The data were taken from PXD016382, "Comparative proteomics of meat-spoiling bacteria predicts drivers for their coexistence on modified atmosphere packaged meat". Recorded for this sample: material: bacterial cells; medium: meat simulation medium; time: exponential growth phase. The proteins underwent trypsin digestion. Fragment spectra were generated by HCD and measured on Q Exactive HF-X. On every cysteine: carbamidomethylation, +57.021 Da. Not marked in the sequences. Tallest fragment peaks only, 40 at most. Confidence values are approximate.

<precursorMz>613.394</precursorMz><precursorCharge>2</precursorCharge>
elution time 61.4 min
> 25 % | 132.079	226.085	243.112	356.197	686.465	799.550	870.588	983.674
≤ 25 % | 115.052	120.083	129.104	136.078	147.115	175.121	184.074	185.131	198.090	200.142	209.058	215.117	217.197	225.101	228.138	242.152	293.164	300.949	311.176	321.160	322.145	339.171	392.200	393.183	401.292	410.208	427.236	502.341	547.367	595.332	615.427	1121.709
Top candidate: NQIAIALTLLR
Match probability: 99%
PTMs: none | Theoretical neutral mass: 1224.7554 Da | Explained intensity: 81% | Bond coverage: 8 of 10 | Precursor neutral mass: 1224.773 Da | Residues the ladder does not order: N1-Q2
Peak labels:
175.121  y1
185.131  internal-IA
215.117  a2
225.101  b2-H2O
226.085  b2-NH3
242.152  internal-QI
243.112  b2
339.171  b3-NH3
356.197  b3
401.292  y3
410.208  b4-NH3
427.236  b4
502.341  y4
547.367  y10-H2O²⁺
615.427  y5
686.465  y6
799.550  y7
870.588  y8
983.674  y9